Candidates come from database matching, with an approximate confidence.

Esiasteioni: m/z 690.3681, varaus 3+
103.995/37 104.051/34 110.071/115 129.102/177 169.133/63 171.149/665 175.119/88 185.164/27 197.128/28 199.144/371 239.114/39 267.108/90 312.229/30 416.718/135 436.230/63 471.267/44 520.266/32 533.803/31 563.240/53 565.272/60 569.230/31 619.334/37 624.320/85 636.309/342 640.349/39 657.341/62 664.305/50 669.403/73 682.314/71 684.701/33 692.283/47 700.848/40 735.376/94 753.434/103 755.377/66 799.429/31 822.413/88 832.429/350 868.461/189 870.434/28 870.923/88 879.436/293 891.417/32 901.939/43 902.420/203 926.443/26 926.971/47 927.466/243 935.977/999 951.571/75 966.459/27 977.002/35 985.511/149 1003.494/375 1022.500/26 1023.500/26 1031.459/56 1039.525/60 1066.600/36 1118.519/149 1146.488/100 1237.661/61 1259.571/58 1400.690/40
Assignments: 175.119 = y1+ +R, 436.230 = y3+ +NF, 565.272 = y4+ +E, 636.309 = y5+ +A, 735.376 = y6+ +V, 832.429 = y7+ +P, 416.718 = y7++, 1003.494 = y9+ +GN, 1118.519 = y10+ +N[+0.9840], 1400.690 = y13+ +PGK, 700.848 = y13++, 822.413 = y15++ +SR, 879.436 = y16++ +N, 935.977 = y17++ +L, 624.320 = y17+++, 985.511 = y18++ +V, 657.341 = y18+++, 199.144 = b2+ +VV, 312.229 = b3+ +L, 669.403 = b6+ +NSR, 951.571 = b9+ +PGK, 1066.600 = b10+ +N[+0.9840], 533.803 = b10++, 1237.661 = b12+ +GN, 619.334 = b12++, 870.434 = y16-H2O++, 870.923 = y16-NH3++, 926.971 = y17-H2O++, 927.466 = y17-NH3++, 977.002 = y18-NH3++, 171.149 = a2+, 169.133 = PV-CO internal, 197.128 = PV internal, 471.267 = LNSR internal
Top candidate: VVLNSRPGKN[+0.9840]GNPVAENFR
ID confidence: secure
Alternative assignments: none
PTMs: deamidation on N10
Explained intensity: 74%
Protein: Prostaglandin reductase 2 (PTGR2, Q8N8N7)
Position in protein: 6-24
Protein's organism: Homo sapiens
Stretches of unproven order: S5-R6, P7-K9, G11-N12, N17-F18

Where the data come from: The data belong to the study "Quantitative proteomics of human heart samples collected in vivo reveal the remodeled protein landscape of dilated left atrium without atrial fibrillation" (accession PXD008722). Sample origin: Homo sapiens. Experimental condition: material: right atrium biopsy; clinical group: mitral valve regurgitation; fraction: 9. The peptides come from proteins digested with trypsin. The mass spectrometer used was Q Exactive, with HCD as the fragmentation method.